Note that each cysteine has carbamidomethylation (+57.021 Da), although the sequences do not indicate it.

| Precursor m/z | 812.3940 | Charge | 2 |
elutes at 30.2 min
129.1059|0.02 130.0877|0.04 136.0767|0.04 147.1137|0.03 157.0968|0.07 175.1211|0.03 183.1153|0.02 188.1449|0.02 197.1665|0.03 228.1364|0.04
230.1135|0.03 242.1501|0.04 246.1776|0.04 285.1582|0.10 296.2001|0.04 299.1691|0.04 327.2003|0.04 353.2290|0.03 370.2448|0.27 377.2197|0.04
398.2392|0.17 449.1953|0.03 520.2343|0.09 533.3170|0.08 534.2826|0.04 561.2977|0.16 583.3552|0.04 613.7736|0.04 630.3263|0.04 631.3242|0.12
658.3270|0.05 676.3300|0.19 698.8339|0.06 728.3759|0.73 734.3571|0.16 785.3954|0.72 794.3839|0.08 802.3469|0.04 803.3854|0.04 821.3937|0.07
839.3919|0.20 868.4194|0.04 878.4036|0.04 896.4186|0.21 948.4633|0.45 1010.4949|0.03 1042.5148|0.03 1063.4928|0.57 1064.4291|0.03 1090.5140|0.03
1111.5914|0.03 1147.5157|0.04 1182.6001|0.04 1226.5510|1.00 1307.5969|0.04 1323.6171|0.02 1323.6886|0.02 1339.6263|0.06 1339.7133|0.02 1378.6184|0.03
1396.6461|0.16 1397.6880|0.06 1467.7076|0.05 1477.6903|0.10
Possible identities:
1. GVAGLYDYGPPGCAVK (almost certain, 99%)
Modified residues: only the fixed ones; Precursor error: -1.7 ppm; Bond coverage: 13 of 15; Residues whose order the peaks leave open: G1-V2, G12-C13
Interpreted peaks: {"130.0877": "y1-NH3", "136.0767": "imm(Y)", "147.1137": "y1", "157.0968": "b2", "228.1364": "b3", "242.1501": "AGL internal", "246.1776": "y2", "285.1582": "b4", "370.2448": "a5", "398.2392": "b5", "561.2977": "b6", "613.7736": "y11++", "631.3242": "y6", "658.3270": "b7-H2O", "676.3300": "b7", "698.8339": "y13++", "728.3759": "y7", "734.3571": "y14++", "785.3954": "y8", "803.3854": "prec-H2O++", "821.3937": "b8-H2O", "839.3919": "b8", "868.4194": "a9", "878.4036": "b9-H2O", "896.4186": "b9", "948.4633": "y9", "1063.4928": "y10", "1090.5140": "b11", "1226.5510": "y11", "1307.5969": "b13", "1339.6263": "y12", "1378.6184": "b14", "1396.6461": "y13", "1467.7076": "y14", "1477.6903": "b15"}

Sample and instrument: The sample is from Actinidia chinensis. Sample details: material: extracellular vesicles from pollen; treatment: germinated pollen; medium: germination medium (10% sucrose, boric acid, calcium nitrate). Cleavage enzyme: trypsin. The experiment used TripleTOF 6600 as its mass spectrometer.